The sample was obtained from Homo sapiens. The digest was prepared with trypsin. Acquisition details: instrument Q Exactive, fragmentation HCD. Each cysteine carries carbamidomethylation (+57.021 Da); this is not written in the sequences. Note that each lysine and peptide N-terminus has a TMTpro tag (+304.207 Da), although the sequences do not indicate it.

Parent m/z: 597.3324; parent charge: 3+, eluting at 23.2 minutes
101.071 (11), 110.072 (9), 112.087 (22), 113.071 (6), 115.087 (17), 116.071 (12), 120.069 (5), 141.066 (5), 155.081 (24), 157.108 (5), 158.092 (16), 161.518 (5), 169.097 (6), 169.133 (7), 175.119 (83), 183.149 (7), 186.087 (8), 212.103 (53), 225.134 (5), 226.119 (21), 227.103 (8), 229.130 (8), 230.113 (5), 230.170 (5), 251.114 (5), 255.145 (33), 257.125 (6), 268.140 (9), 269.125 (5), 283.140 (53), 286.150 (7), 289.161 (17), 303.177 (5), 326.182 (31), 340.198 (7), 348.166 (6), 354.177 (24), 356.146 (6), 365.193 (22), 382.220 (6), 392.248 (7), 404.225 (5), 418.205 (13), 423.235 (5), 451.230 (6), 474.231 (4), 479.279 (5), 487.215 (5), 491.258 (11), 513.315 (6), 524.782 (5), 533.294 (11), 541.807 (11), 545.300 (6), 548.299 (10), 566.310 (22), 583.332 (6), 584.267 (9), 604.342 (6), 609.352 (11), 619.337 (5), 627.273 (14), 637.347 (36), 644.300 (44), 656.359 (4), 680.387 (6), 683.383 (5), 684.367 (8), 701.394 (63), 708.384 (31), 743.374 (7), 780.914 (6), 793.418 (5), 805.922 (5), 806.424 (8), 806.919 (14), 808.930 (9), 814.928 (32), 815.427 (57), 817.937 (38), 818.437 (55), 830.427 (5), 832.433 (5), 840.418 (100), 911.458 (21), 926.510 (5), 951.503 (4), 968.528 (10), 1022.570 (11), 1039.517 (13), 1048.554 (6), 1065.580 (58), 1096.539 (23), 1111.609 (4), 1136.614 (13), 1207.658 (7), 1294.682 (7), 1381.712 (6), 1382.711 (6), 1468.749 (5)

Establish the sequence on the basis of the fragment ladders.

The 3+ precursor at m/z 597.3324 corresponds to a neutral mass of 1788.975 Da.

We read the y series from the C-terminus, starting from water plus a proton (19.018):
y1 175.119: +156.101 = R
y2 303.177: +128.058 = Q
y3 404.225: +101.048 = T
y4 491.258: +87.033 = S
y5 604.342: +113.084 = L/I
y6 701.394: +97.052 = P
Remaining mass between the last y ion and MH+: 1088.59 = a gap, left open

With a proton (1.007) as the starting point, the b ladder from the N-terminus reads:
b1 392.248: +391.241 = S with the terminal +304.21
b2 479.279: +87.031 = S
b3 566.310: +87.031 = S
b4 637.347: +71.037 = A
b5 708.384: +71.037 = A

Joining the ladders at b 708.384 and y 701.394: 381.21 = a gap, left open

These steps get as far as SSSAA<381.21>PLSTQR, leaving the gaps open. I and L are not distinguished.

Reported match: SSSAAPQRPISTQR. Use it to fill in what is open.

The gap of 381.21 is PQR, calculated 381.212.
The whole peptide comes to 1788.977 Da, against 1788.975 measured.

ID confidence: very strong
Explained peaks:
* 101.071 = Q immonium
* 112.087 = R-NH3 immonium
* 157.108 = y1-H2O
* 158.092 = y1-NH3
* 175.119 = y1
* 212.103 = internal SAA-H2O
* 230.113 = internal SAA
* 286.150 = y2-NH3
* 303.177 = y2
* 382.220 = internal PQR
* 392.248 = b1
* 404.225 = y3
* 474.231 = y4-NH3
* 479.279 = b2
* 491.258 = y4
* 533.294 = y9-NH3 2+
* 541.807 = y9 2+
* 545.300 = b8 2+
* 548.299 = b3-H2O
* 566.310 = b3
* 604.342 = y5
* 609.352 = a4
* 619.337 = b4-H2O
* 637.347 = b4
* 656.359 = y12 2+
* 680.387 = a5
* 683.383 = y6-H2O
* 684.367 = y6-NH3
* 701.394 = y6
* 708.384 = b5
* 968.528 = y8-NH3
* 1065.580 = y9-NH3
* 1136.614 = y10-NH3
* 1207.658 = y11-NH3
* 1294.682 = y12-NH3
* 1381.712 = y13-NH3
* 1382.711 = y13-NH3 M+1